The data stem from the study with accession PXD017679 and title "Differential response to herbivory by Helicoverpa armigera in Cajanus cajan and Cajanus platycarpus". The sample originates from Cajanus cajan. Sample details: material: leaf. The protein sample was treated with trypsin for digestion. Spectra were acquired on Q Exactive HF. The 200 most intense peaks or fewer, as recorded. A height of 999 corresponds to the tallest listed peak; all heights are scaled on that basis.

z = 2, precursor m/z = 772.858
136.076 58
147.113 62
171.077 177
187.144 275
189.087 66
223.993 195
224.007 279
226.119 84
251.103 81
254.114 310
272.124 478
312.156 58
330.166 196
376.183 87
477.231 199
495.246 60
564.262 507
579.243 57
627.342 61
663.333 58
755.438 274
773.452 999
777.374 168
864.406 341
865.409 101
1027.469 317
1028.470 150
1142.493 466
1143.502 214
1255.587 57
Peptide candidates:
#1 STTLDYSNVSTNDK 99%
Formula: C63H101N17O28
Explained intensity: 60%
From protein: AB hydrolase-1 domain-containing protein (KK1_001745, A0A151SL74)
Matched peaks:
147.113	y1 +K
376.183	y3 +ND
477.231	y4 +T
564.262	y5 +S
663.333	y6 +V
777.374	y7 +N
864.406	y8 +S
1027.469	y9 +Y
1142.493	y10 +D
1255.587	y11 +L
189.087	b2 +ST
171.077	b2-H2O
272.124	b3-H2O
251.103	int YS
312.156	int TLD-H2O
330.166	int TLD
136.076	immonium Y
865.409	y8 isotope
1028.470	y9 isotope
1143.502	y10 isotope